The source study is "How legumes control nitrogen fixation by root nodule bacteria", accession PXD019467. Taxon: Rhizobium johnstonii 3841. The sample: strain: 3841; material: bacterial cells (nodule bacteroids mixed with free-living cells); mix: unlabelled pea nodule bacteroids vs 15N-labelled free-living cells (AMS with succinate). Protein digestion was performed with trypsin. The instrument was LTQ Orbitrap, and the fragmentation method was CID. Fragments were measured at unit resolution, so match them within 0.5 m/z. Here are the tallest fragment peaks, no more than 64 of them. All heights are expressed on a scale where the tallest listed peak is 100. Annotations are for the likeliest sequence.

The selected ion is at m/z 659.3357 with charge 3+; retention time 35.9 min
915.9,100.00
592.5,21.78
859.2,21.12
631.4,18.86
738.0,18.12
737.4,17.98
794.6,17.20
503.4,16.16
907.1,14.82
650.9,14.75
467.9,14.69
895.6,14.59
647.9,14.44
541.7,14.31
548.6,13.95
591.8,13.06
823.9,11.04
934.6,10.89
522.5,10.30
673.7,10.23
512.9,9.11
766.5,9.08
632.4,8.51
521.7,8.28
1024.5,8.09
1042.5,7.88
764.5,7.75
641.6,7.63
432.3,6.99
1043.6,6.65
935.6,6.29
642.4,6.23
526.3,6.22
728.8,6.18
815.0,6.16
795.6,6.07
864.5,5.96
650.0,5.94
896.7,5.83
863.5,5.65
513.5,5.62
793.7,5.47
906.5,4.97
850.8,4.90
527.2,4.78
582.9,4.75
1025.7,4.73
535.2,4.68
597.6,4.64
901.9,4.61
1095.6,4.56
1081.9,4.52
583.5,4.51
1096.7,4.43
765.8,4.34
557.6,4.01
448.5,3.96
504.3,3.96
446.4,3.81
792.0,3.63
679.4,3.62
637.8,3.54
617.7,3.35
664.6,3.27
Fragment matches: b9(2+) = 432.3, y4 = 446.4, b10(2+) = 467.9, y5 = 503.4, y9-H2O(2+) = 512.9, b11(2+) = 541.7, y10-H2O(2+) = 548.6, y10(2+) = 557.6, b12(2+) = 591.8, y6 = 631.4, y6 M+1 = 632.4, b13(2+) = 673.7, b14(2+) = 737.4, b8 = 764.5, y7 = 794.6, y7 M+1 = 795.6, b17(2+) = 859.2, b9 = 863.5, y8 = 895.6, b18(2+) = 915.9, b10 = 934.6, b10 M+1 = 935.6
Hits:
1) AIHAQGGEVAFTYQGDALK: very high, 99%
Monoisotopic mass: 1974.9799 Da
Precursor error: +2.7 ppm
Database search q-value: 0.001
From protein: Enoyl-[acyl-carrier-protein] reductase [NADH] (fabI2, Q1MKJ7)
Location: 31-49
Residues the ladder does not order: A1-E8, D16-A17